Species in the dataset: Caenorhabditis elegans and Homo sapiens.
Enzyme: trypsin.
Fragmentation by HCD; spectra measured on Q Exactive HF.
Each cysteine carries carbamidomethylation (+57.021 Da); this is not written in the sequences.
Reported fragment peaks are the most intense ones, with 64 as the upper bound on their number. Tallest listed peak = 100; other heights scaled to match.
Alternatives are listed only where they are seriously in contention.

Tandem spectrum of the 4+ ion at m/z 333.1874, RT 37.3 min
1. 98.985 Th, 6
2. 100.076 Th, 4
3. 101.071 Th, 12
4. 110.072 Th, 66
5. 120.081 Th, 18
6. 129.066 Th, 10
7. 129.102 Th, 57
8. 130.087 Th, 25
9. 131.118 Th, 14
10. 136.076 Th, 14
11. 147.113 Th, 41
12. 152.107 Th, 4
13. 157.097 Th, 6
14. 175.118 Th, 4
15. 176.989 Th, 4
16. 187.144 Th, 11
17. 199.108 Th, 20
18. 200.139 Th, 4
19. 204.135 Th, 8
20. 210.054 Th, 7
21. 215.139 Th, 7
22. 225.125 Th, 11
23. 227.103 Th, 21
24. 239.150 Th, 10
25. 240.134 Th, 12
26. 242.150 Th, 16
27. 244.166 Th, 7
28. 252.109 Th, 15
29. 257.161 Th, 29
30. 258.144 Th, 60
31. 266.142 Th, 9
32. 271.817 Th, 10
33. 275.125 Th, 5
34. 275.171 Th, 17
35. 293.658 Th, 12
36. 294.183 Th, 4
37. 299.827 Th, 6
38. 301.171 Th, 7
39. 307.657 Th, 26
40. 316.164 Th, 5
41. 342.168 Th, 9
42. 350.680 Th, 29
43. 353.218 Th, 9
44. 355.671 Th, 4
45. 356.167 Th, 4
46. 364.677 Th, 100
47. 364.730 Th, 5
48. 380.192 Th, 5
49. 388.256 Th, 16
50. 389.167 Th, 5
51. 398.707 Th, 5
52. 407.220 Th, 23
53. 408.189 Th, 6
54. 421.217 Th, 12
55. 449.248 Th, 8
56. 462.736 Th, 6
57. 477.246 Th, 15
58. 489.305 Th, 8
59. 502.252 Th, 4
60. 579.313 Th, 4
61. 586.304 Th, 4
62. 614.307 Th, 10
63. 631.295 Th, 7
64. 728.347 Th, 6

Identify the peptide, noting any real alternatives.
- PELHHNLTLQK	99%

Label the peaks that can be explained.
101.071 -> imm Q; 110.072 -> imm H; 129.102 -> y(1)-H2O; 130.087 -> y(1)-NH3; 147.113 -> y(1); 187.144 -> int LT-CO; 199.108 -> a(2); 215.139 -> int LT; 227.103 -> b(2); 242.150 -> int LQ; 252.109 -> int HN; 257.161 -> y(2)-H2O; 258.144 -> y(2)-NH3; 275.125 -> int HH; 275.171 -> y(2); 307.657 -> b(5)++; 355.671 -> b(6)-H2O++; 356.167 -> b(6)-NH3++; 364.677 -> b(6)++; 380.192 -> int ELH; 388.256 -> y(3); 389.167 -> int HHN; 421.217 -> b(7)++; 462.736 -> b(8)-H2O++; 477.246 -> b(4); 489.305 -> y(4); 502.252 -> int LHHN; 614.307 -> b(5); 728.347 -> b(6)

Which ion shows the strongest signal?
Assignment for m/z 364.677: b(6)++, i.e. the first 6 residues (PELHHN), charge 2+.

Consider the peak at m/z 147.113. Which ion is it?
m/z 147.113 is y(1): the last residue (K), charge 1+.